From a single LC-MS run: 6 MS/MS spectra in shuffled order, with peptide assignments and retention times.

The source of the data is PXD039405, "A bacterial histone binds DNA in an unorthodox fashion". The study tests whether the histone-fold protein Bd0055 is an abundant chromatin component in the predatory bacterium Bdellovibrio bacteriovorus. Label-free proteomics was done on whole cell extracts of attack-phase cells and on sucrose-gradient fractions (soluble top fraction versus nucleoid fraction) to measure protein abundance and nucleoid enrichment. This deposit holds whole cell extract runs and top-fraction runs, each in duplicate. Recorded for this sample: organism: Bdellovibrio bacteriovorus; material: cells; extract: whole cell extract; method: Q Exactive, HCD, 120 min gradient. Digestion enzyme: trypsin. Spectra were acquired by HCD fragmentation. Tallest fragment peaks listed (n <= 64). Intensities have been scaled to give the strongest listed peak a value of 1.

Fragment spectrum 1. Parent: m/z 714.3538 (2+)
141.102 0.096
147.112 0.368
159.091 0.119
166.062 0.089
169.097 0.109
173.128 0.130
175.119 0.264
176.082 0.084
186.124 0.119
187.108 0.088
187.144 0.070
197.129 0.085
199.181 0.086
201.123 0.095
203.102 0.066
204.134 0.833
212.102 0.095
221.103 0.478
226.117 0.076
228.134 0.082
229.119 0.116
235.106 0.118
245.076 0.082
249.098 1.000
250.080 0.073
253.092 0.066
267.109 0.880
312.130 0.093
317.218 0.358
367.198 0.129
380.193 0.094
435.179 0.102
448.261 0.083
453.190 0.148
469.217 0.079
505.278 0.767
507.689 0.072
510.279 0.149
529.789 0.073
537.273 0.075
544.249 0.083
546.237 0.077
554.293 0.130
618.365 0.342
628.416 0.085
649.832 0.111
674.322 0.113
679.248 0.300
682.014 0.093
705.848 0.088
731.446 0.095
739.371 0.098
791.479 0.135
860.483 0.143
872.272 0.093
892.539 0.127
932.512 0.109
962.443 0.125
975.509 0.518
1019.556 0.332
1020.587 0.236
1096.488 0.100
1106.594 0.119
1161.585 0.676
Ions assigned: 147.112 is y1 | 204.134 is y2 | 317.218 is y3 | 448.261 is y4 | 505.278 is y5 | 618.365 is y6 | 731.446 is y7 | 860.483 is y8 | 975.509 is y9 | 1161.585 is y10 | 649.832 is y11++ | 267.109 is b2 | 453.190 is b3 | 186.124 is y2-H2O | 187.108 is y2-NH3 | 249.098 is b2-H2O | 435.179 is b3-H2O | 679.248 is b5-H2O | 962.443 is b8-H2O | 705.848 is precursor-NH3++ | 245.076 is int DE | 159.091 is imm. W
Candidate: EHWDEILGMLGK
Confidence in the match: 0.99
Also possible: none
Retention time: 125.9 min

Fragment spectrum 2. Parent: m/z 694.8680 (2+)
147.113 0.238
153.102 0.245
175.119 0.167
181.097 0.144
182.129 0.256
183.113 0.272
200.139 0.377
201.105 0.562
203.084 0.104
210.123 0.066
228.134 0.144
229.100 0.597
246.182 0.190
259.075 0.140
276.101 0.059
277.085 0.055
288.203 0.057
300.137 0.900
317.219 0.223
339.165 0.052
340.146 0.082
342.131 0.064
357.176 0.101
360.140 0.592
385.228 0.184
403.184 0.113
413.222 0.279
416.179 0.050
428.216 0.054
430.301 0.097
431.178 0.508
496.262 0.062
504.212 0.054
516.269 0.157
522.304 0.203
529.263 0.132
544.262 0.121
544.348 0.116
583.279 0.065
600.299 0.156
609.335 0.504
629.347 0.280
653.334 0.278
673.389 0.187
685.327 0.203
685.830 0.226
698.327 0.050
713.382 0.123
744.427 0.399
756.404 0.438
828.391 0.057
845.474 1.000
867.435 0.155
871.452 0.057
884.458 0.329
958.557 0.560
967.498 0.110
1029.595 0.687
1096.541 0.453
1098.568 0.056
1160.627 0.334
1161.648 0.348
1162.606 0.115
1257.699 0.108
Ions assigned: 147.113 is y1 | 246.182 is y2 | 317.219 is y3 | 430.301 is y4 | 544.348 is y5 | 673.389 is y6 | 744.427 is y7 | 845.474 is y8 | 958.557 is y9 | 1029.595 is y10 | 1160.627 is y11 | 1257.699 is y12 | 629.347 is y12++ | 229.100 is b2 | 360.140 is b3 | 431.178 is b4 | 544.262 is b5 | 342.131 is b3-H2O | 201.105 is a2 | 403.184 is a4 | 516.269 is a5 | 200.139 is int NL-CO | 203.084 is int MA | 228.134 is int NL | 300.137 is int PMA | 339.165 is int ENL-H2O | 357.176 is int ENL | 413.222 is int PMAI | 416.179 is int TAEN | 428.216 is int AENL
Candidate: MPMAITAENLAVK
Confidence in the match: 0.99
Also possible: none
Retention time: 103.8 min

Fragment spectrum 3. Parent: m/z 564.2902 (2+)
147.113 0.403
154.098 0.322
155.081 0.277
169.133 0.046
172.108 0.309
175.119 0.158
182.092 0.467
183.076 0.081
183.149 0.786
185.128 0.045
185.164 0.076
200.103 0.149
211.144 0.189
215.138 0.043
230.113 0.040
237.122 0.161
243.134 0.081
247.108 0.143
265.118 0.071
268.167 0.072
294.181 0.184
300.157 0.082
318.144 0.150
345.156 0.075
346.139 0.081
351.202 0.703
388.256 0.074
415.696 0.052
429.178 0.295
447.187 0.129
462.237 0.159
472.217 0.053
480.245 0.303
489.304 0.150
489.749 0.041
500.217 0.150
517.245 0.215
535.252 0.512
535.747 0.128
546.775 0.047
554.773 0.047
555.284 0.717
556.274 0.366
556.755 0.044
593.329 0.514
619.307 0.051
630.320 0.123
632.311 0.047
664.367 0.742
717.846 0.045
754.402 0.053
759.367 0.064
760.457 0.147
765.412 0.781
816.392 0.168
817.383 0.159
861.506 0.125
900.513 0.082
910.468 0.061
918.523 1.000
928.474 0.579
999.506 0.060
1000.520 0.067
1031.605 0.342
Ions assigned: 147.113 is y1 | 294.181 is y2 | 351.202 is y3 | 480.245 is y4 | 593.329 is y5 | 664.367 is y6 | 765.412 is y7 | 928.474 is y8 | 999.506 is y9 | 200.103 is b2 | 535.252 is b5 | 462.237 is y4-H2O | 910.468 is y8-H2O | 182.092 is b2-H2O | 183.076 is b2-NH3 | 345.156 is b3-H2O | 346.139 is b3-NH3 | 447.187 is b4-NH3 | 517.245 is b5-H2O | 630.320 is b6-H2O | 759.367 is b7-H2O | 816.392 is b8-H2O | 172.108 is a2 | 555.284 is precursor-H2O++ | 185.128 is int AL | 215.138 is int LE-CO | 237.122 is int YT-CO | 243.134 is int LE | 247.108 is int YT-H2O | 265.118 is int YT | 300.157 is int LEG
Candidate: QAYTALEGFK
Confidence in the match: 0.99
Also possible: none
Retention time: 85.4 min

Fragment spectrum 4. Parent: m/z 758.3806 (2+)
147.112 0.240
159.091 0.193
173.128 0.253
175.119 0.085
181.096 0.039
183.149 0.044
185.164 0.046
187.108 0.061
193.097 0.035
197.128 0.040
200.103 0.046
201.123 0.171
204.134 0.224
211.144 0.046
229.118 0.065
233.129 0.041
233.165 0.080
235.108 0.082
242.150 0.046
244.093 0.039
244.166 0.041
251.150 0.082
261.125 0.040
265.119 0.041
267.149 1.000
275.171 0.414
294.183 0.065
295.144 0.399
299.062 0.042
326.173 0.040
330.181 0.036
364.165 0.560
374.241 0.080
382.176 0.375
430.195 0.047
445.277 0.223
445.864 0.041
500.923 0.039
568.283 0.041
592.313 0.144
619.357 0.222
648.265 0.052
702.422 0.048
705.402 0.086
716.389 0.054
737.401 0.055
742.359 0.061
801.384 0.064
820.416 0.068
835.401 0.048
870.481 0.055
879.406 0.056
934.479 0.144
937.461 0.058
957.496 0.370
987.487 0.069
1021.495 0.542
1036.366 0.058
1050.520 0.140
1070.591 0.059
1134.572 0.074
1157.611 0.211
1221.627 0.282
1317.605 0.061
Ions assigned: 147.112 is y1 | 204.134 is y2 | 275.171 is y3 | 374.241 is y4 | 445.277 is y5 | 592.313 is y6 | 705.402 is y7 | 820.416 is y8 | 934.479 is y9 | 1021.495 is y10 | 1134.572 is y11 | 1221.627 is y12 | 295.144 is b2 | 382.176 is b3 | 187.108 is y2-NH3 | 957.496 is y10-CH4SO | 1070.591 is y11-CH4SO | 1157.611 is y12-CH4SO | 364.165 is b3-H2O | 267.149 is a2 | 173.128 is int SI-CO | 201.123 is int SI | 229.118 is int DL | 235.108 is int FS | 242.150 is int AVA | 261.125 is int LM[Oxidation] | 430.195 is int ISND
Candidate: FFSISNDLM[Oxidation]AVAGK
Confidence in the match: 0.99
Also possible: none
Retention time: 122.3 min

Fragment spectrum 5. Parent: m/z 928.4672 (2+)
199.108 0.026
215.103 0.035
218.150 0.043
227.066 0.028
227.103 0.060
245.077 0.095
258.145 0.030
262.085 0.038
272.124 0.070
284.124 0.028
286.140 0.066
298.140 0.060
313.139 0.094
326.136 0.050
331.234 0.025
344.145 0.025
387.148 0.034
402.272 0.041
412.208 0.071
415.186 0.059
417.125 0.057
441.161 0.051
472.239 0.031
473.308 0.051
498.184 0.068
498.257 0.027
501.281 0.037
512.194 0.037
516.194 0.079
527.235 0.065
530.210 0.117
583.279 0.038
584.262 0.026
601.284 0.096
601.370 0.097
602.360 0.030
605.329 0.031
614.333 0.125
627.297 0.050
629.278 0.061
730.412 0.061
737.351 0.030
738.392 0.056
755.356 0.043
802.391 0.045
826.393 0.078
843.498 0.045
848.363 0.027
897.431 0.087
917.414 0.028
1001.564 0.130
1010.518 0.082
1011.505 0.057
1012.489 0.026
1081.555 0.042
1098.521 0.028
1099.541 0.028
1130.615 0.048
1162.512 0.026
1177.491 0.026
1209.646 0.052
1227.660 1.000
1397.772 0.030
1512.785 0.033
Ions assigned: 218.150 is y2 | 331.234 is y3 | 402.272 is y4 | 473.308 is y5 | 601.370 is y7 | 730.412 is y8 | 843.498 is y9 | 1001.564 is y11 | 501.281 is y11++ | 1130.615 is y12 | 1227.660 is y13 | 614.333 is y13++ | 1397.772 is y15 | 1512.785 is y16 | 245.077 is b2 | 344.145 is b3 | 516.194 is b5 | 629.278 is b6 | 1209.646 is y13-H2O | 605.329 is y13-H2O++ | 227.066 is b2-H2O | 326.136 is b3-H2O | 441.161 is b4-H2O | 498.184 is b5-H2O | 601.284 is a6 | 199.108 is int PE-CO | 215.103 is int DV | 227.103 is int PE | 272.124 is int VDG | 284.124 is int PEG | 286.140 is int DGL | 498.257 is int PEGTL | 627.297 is int PEGTLE
Candidate: EDVDGLPEGTLEGAAALAK
Confidence in the match: 0.99
Also possible: none
Retention time: 121.9 min

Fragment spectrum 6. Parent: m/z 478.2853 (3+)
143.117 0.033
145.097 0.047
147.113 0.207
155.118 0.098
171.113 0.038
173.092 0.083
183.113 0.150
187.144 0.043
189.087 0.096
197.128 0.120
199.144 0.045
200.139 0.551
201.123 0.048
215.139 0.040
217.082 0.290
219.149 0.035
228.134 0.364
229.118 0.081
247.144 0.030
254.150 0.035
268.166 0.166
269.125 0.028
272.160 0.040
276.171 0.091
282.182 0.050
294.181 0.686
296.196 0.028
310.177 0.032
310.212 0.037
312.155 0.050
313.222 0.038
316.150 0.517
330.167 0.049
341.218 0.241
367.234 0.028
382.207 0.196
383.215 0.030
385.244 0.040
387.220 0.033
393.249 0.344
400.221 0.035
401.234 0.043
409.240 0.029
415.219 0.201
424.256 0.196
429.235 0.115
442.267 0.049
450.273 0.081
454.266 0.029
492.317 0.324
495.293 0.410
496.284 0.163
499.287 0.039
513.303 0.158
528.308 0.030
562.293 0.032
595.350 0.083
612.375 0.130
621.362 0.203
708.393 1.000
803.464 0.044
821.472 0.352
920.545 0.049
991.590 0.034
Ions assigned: 147.113 is y1 | 294.181 is y2 | 393.249 is y3 | 197.128 is y3++ | 492.317 is y4 | 621.362 is y5 | 708.393 is y6 | 821.472 is y7 | 920.545 is y8 | 991.590 is y9 | 228.134 is b2 | 341.218 is b3 | 442.267 is b4 | 513.303 is b5 | 612.375 is b6 | 276.171 is y2-H2O | 803.464 is y7-H2O | 424.256 is b4-H2O | 495.293 is b5-H2O | 595.350 is b6-NH3 | 200.139 is a2 | 313.222 is a3 | 143.117 is int AV-CO | 145.097 is int TA-CO | 171.113 is int AV | 173.092 is int TA | 183.113 is int LS-H2O | 187.144 is int LT-CO | 189.087 is int SE-CO | 199.144 is int VV | 201.123 is int LS | 215.139 is int LT | 217.082 is int SE | 219.149 is int VF-CO | 229.118 is int EV | 247.144 is int VF | 254.150 is int TAV-H2O | 272.160 is int TAV | 312.155 is int LSE-H2O | 316.150 is int SEV | 330.167 is int LSE | 385.244 is int LTAV | 415.219 is int SEVV | 429.235 is int VLSE
Candidate: NLLTAVLSEVVFK
Confidence in the match: 0.85
Also possible: NLITAVLSEVVFK - 0.10
Retention time: 143.6 min